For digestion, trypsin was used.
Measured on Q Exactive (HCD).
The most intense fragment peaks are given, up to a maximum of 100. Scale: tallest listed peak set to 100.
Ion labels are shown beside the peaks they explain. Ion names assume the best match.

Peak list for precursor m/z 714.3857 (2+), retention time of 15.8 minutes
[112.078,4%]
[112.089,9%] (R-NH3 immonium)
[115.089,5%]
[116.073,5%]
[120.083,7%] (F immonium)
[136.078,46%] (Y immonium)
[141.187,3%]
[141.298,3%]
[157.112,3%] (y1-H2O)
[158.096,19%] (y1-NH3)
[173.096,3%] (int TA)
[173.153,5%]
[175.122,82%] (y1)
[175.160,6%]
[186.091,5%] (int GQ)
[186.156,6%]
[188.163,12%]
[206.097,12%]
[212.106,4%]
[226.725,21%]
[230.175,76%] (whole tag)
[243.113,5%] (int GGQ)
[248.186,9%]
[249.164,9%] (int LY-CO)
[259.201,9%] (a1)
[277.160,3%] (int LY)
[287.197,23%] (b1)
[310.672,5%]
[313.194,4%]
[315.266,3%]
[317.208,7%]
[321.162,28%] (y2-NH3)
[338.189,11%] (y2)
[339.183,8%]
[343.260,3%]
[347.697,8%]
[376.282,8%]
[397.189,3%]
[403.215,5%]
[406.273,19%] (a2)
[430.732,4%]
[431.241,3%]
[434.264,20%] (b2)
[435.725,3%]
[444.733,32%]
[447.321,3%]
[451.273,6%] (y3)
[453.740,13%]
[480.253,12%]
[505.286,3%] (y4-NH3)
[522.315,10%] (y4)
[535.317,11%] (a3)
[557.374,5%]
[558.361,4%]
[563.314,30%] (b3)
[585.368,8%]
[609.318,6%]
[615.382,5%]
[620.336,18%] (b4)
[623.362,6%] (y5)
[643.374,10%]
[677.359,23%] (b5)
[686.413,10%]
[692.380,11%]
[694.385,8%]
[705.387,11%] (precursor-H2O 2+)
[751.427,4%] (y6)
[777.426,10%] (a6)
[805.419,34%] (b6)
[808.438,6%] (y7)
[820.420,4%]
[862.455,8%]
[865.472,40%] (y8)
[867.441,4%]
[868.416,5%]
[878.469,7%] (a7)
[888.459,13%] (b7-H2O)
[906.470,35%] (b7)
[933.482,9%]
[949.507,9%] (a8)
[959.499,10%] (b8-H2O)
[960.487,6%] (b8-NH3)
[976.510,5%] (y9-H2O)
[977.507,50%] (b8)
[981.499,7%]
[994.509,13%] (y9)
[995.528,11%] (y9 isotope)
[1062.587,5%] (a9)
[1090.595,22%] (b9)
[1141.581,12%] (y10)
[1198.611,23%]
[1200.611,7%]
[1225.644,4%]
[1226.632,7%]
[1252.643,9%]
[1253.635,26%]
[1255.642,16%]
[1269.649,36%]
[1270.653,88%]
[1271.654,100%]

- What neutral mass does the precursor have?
  1426.757 Da [(m/z − 1.00728) × 2].

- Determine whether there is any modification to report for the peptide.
  Yes, namely a TMT 6/10/11-plex tag on the N-terminus.

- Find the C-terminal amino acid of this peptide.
  Arginine, symbol R.

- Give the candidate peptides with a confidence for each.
  [TMT6plex]-GFEGGQTALYR
Confidence: high, 99%

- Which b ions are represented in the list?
  b1, b2, b3, b4, b5, b6, b7, b8 and b9.

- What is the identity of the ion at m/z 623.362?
  The m/z 623.362 peak is y5, meaning the last 5 residues (TALYR), charge 1+.

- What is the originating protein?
  Large ribosomal subunit protein uL15c (RPL15, P25873), residues 129 to 139.